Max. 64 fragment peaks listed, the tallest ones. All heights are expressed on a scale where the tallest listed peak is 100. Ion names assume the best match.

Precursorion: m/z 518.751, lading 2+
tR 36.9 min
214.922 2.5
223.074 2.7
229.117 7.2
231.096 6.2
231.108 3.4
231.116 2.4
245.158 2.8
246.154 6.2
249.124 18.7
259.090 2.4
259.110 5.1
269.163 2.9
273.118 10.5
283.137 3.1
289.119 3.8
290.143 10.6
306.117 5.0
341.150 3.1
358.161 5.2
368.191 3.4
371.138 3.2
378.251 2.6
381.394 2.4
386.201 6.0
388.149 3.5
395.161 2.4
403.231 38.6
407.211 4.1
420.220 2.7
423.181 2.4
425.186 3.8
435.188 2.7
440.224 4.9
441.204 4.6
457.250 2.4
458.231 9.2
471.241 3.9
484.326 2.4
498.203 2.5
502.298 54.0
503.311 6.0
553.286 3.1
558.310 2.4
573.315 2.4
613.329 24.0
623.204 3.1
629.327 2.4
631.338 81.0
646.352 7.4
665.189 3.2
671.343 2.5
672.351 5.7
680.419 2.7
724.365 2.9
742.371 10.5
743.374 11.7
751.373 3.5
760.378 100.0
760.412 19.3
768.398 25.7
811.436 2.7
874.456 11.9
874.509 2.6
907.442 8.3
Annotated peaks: 760.378 -> y6+, 631.338 -> y5+, 502.298 -> y4+, 403.231 -> y3+, 613.329 -> y5-H2O+, 249.124 -> a2+, 290.143 -> y2+, 273.118 -> y2-NH3+, 742.371 -> y6-H2O+, 907.442 -> y7+, 229.117 -> internal EV, 231.096 -> internal EE-CO, 386.201 -> y3-NH3+, 358.161 -> internal EEV, 259.110 -> b2-H2O+, 471.241 -> internal EEVI, 388.149 -> b3-H2O+, 259.090 -> internal EE
Likeliest peptide: EFEEVIDR [confident, 99%]
PTMs: none | Elemental formula: C45H69N11O17 | Calculated monoisotopic mass: 1035.4873 Da | Matched intensity: 65% | Bond coverage: 6 of 7 | Stretches of unproven order: D7-R8

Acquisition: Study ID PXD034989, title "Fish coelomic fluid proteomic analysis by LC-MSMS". The digestion used trypsin. Source instrument: timsTOF Pro.